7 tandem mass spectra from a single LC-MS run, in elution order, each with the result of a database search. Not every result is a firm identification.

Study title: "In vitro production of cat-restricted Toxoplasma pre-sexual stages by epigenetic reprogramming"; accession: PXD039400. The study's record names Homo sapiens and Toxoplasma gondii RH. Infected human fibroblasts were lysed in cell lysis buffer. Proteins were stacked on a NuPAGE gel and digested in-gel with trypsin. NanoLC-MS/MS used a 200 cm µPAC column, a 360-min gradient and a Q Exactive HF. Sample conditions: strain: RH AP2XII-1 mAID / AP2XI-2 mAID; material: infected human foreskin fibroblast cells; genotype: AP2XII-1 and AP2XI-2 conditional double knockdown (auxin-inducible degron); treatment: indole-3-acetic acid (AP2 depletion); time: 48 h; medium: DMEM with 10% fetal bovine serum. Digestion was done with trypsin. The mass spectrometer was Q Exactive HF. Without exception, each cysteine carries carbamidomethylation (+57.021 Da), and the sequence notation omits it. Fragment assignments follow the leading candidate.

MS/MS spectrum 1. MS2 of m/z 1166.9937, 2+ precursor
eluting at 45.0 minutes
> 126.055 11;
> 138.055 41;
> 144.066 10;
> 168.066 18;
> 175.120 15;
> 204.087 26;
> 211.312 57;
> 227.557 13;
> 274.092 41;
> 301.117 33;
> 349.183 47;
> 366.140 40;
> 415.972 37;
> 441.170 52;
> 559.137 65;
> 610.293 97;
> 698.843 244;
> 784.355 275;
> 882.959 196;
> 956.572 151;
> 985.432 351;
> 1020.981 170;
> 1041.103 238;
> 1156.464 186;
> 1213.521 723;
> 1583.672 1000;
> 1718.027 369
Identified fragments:
175.120,y1 +R
349.183,y3 +SS
610.293,y6 +GGF
784.355,y8 +SS
985.432,y10 +SN
1213.521,y13 +GGN
1583.672,y16 +NQQ
301.117,b3 +N(deam)GQ
441.170,b5-H2O
Possible identities:
1) N(deam)GQGTYQNQQGGNSNSSGGFSSR (prob. 0.85)
Modifications: deamidation on N1

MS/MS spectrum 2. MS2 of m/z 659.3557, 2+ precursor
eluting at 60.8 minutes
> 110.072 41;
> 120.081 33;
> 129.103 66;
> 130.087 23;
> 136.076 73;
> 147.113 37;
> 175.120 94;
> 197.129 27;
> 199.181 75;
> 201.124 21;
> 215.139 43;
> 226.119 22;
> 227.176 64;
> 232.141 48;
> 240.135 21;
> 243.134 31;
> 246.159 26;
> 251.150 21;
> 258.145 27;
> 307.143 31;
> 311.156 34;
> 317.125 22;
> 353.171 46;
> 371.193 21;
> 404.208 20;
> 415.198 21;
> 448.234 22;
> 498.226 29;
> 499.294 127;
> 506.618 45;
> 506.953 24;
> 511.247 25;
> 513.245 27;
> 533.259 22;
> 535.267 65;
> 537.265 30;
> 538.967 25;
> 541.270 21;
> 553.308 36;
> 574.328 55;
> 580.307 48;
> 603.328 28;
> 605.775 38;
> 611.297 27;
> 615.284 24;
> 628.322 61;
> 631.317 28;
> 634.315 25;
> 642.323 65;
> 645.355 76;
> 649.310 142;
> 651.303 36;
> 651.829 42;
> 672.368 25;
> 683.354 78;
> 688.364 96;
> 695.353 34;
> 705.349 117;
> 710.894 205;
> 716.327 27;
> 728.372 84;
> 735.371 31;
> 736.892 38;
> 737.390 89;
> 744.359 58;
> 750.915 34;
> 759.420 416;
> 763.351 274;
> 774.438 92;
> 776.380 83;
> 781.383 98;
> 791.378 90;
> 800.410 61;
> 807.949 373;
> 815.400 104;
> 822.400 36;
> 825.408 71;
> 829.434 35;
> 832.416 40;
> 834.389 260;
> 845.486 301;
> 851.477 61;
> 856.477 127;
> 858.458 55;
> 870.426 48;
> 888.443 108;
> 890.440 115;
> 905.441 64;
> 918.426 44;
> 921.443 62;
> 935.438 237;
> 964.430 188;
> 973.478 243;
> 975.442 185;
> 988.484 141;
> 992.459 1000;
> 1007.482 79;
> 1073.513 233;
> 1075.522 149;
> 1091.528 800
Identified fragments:
175.120,y1 +R
448.234,y3 +CL
535.267,y4 +S
649.310,y5 +N
763.351,y6 +N
834.389,y7 +A
935.438,y8 +T
992.459,y9 +G
1091.528,y10 +V
227.176,b2 +LL
1073.513,y10-H2O
537.265,y10-H2O 2+
199.181,a2
240.135,int VGT-H2O
258.145,int VGT
Possible identities:
1) LLVGTANNSCLR (prob. 0.99)
Modifications: only the fixed ones
Termini: one end was not made by the enzyme

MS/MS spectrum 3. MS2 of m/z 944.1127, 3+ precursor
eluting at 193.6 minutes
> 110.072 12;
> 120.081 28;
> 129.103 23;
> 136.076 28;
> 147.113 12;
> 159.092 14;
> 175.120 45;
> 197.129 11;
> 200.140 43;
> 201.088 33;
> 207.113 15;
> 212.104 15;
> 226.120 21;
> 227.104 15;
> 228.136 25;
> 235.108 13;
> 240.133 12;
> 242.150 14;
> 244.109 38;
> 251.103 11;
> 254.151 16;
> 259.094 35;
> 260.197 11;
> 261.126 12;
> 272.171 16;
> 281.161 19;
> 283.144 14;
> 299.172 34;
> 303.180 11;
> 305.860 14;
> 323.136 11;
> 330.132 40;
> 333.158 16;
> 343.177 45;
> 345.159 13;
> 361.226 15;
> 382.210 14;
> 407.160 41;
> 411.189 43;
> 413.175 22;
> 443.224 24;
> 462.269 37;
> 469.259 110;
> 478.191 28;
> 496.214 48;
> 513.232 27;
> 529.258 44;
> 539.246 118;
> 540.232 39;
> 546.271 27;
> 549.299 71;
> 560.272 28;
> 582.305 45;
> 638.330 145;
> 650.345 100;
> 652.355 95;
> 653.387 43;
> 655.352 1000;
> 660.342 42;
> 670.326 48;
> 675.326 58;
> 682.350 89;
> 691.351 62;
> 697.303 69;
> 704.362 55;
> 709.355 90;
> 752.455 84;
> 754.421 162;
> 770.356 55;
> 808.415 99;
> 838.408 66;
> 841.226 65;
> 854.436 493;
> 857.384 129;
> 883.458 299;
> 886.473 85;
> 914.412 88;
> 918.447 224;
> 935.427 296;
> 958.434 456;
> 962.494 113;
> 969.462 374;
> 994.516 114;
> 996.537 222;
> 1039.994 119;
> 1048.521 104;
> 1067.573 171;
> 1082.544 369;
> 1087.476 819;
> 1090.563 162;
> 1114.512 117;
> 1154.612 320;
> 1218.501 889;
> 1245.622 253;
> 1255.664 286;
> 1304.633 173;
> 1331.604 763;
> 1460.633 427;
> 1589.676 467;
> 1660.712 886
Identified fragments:
175.120,y1 +R
361.226,y3 +SV
462.269,y4 +T
549.299,y5 +S
650.345,y6 +T
854.436,y8 +GF
969.462,y9 +D
1082.544,y10 +L
1245.622,y11 +Y
226.120,b2 +QP
513.232,b5 +ESA
709.355,b7 +PV
808.415,b8 +V
691.351,b7-H2O
120.081,imm(F)
136.076,imm(Y)
Possible identities:
1) QPESAPVVEEVDDTSYLDGFTSTSVR isolated at M+2 (prob. 0.99)
Modifications: none

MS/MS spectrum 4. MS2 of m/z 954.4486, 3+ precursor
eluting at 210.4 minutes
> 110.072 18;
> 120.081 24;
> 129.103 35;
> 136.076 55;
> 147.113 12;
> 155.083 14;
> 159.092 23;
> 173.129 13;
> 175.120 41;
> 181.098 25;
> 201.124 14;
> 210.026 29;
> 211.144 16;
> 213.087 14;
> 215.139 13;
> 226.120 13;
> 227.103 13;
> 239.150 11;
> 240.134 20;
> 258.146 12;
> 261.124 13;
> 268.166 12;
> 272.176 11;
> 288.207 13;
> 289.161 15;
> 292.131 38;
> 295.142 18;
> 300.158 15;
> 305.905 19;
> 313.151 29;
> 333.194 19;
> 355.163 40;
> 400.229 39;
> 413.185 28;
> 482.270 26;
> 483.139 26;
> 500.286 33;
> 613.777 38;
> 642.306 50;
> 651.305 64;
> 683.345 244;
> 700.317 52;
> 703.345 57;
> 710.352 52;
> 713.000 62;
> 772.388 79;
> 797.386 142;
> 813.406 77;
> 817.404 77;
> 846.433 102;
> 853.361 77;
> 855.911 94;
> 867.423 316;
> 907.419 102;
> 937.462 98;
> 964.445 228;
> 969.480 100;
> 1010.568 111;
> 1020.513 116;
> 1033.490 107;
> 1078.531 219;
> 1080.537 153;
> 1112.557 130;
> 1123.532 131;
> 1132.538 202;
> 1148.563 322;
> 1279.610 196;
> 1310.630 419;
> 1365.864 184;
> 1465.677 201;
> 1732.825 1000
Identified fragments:
147.113,y1 +K
333.194,y2 +W
642.306,y5 +GDH
907.419,y7 +HQ
964.445,y8 +G
1148.563,y10 +AI
1279.610,y11 +M
1465.677,y12 +W
292.131,b2 +YQ
129.103,y1-H2O
110.072,imm(H)
136.076,imm(Y)
159.092,imm(W)
Possible identities:
1) YQKPEEYDQ(deam)LVWMAIGHQGDHWK isolated at M+2 (prob. 0.50)
2) YQKPEEYDQLVWMAIGHQGDHWK isolated at M+3 (prob. 0.40)

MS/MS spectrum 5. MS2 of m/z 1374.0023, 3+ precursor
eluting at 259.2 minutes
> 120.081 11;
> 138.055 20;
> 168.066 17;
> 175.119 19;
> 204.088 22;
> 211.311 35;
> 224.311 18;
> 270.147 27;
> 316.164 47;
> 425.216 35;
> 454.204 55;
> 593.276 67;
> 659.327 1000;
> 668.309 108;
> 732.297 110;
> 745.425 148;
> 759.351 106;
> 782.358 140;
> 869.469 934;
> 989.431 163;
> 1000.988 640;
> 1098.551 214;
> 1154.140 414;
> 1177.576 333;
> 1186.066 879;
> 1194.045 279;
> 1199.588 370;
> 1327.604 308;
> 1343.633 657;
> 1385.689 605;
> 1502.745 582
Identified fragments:
175.119,y1 +R
425.216,y3 +SY
659.327,y5 +PH
869.469,y7 +PI
1098.551,y9 +TQ
1385.689,y11 +WT
1000.988,y16 2+
1186.066,y20 2+
1343.633,y23 2+ +PFA
270.147,b3-H2O
316.164,int APF
120.081,imm(F)
Possible identities:
1) STVSNASETEQLLAPFAPDGTPQDFQWTTQPIPHSYR isolated at M+3 (prob. 0.85)
Modifications: none

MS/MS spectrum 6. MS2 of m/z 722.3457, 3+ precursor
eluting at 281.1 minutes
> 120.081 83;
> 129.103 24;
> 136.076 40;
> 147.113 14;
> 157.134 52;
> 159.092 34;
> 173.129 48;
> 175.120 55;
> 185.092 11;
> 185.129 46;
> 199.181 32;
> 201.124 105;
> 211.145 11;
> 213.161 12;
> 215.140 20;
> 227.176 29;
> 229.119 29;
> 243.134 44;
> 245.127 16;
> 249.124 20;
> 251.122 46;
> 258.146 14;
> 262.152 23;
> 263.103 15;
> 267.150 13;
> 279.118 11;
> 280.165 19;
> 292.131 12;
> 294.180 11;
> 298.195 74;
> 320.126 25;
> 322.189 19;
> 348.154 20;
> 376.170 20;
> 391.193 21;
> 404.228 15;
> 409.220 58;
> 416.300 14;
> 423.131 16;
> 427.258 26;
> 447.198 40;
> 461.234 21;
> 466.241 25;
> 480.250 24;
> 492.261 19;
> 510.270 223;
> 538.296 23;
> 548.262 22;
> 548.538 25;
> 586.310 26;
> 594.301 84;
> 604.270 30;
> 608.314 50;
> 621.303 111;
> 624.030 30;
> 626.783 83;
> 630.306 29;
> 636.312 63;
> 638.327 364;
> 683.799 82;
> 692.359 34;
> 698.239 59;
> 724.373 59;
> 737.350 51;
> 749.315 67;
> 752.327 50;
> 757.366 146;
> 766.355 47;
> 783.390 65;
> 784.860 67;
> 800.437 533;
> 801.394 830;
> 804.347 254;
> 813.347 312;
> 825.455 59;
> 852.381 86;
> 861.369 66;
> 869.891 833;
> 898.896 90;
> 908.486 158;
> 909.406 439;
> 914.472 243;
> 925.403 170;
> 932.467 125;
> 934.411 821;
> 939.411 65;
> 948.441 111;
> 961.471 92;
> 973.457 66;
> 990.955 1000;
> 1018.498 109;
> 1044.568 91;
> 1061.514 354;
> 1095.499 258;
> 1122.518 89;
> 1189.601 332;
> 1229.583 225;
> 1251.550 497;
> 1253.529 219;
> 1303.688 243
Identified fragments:
175.120,y1 +R
262.152,y2 +S
409.220,y3 +F
510.270,y4 +T
638.327,y5 +Q
801.394,y6 +Y
683.799,y11 2+
749.315,y12 2+ +M
813.347,y13 2+ +Q
869.891,y14 2+ +L
934.411,y15 2+ +E
990.955,y16 2+ +L
185.129,b2 +AL
427.258,b4 +LE
914.472,b8
1122.518,b10 +GE(na)
1251.550,b11 +E
245.127,y2-NH3
492.261,y4-H2O
621.303,y5-NH3
804.347,y13-H2O 2+
861.369,y14-NH3 2+
925.403,y15-H2O 2+
157.134,a2
199.181,int LL-CO
215.140,int LE-CO
227.176,int LL
243.134,int LE
249.124,int TF
292.131,int YQ
120.081,imm(F)
136.076,imm(Y)
Possible identities:
1) ALLELQMDGEEIYQTFSR with a sodium ion in place of a proton (+21.982 Da); the site is not settled (prob. 0.90)

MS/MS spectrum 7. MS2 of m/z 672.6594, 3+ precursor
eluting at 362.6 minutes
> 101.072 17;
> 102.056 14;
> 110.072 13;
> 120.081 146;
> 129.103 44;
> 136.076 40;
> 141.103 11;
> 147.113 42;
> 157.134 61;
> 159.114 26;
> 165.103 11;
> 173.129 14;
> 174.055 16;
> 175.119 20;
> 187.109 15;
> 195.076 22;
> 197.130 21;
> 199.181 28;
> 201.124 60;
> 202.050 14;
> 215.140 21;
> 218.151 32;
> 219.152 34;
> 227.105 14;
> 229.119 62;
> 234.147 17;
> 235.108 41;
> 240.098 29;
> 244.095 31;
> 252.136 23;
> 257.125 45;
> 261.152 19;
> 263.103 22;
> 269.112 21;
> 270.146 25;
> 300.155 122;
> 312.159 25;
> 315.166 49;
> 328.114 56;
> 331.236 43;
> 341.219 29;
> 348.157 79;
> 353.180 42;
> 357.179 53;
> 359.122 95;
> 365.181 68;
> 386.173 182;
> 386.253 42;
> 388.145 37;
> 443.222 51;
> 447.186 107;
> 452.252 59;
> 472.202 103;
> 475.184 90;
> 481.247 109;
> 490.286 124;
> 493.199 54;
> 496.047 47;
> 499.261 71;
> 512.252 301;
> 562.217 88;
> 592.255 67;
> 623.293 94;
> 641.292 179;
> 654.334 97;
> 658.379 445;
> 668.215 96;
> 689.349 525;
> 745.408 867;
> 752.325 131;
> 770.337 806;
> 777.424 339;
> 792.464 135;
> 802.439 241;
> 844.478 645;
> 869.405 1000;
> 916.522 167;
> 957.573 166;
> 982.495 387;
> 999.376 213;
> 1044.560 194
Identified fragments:
147.113,y1 +K
365.181,y2 +W(diox)
512.252,y3 +F
641.292,y4 +E
770.337,y5 +E
869.405,y6 +V
982.495,y7 +I
493.199,b4
592.255,b5 +V
129.103,y1-H2O
348.157,y2-NH3
623.293,y4-H2O
752.325,y5-H2O
328.114,b3-H2O
475.184,b4-H2O
102.056,a1
315.166,int SVQ
341.219,int QIV
443.222,int SVQQ
101.072,imm(Q)
120.081,imm(F)
Possible identities:
1) ETDFVSVQQIVEEFW(diox)K (prob. 0.90)
Modifications: dioxidation on W15